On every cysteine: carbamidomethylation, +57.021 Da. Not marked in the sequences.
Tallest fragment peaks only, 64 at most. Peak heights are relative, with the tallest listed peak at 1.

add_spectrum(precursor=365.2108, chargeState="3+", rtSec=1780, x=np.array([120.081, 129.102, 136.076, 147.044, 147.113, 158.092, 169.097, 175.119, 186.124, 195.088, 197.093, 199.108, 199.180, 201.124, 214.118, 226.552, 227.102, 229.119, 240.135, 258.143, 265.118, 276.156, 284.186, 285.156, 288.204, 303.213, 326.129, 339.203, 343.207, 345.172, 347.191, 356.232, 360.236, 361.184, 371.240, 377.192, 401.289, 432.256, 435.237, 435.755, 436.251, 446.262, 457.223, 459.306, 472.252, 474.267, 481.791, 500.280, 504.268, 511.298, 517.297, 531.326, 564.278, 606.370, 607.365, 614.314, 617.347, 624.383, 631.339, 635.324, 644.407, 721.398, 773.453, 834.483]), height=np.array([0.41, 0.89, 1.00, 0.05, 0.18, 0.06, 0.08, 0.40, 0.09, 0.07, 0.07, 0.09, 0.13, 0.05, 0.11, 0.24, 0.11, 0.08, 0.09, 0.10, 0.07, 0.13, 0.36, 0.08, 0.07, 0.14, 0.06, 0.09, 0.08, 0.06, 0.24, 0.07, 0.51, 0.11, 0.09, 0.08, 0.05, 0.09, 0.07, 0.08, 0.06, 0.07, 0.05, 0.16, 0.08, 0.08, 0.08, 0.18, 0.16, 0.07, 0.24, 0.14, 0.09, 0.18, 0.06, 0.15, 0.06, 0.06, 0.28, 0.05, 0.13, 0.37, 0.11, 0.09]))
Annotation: {"175.119": "y1 +R", "303.213": "y2 +K", "360.236": "y3 +G", "459.306": "y4 +V", "606.370": "y5 +F", "721.398": "y6 +D", "834.483": "y7 +I", "481.791": "y8++ +K", "635.324": "b5", "158.092": "y1-NH3", "343.207": "y3-NH3", "120.081": "immonium F"}
ID: MKIDFVGKR - 99%
Formula: C49H84N14O12S
Monoisotopic mass: 1092.6114 Da
Mass error: -0.7 ppm
Share of listed intensity explained: 26%
Bond coverage: 8 of 8
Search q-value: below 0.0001
Protein match: Protein-export membrane protein SecF (secF, H9UE73)
Position in protein: 1-9
Taxon: Fervidobacterium pennivorans

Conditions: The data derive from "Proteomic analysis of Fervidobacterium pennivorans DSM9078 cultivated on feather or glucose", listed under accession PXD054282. Organism of origin: Fervidobacterium pennivorans DSM 9078. The sample: strain: DSM 9078; genome: CP003260. The digesting enzyme was trypsin. The mass spectrometer used for acquisition was Orbitrap Exploris 480.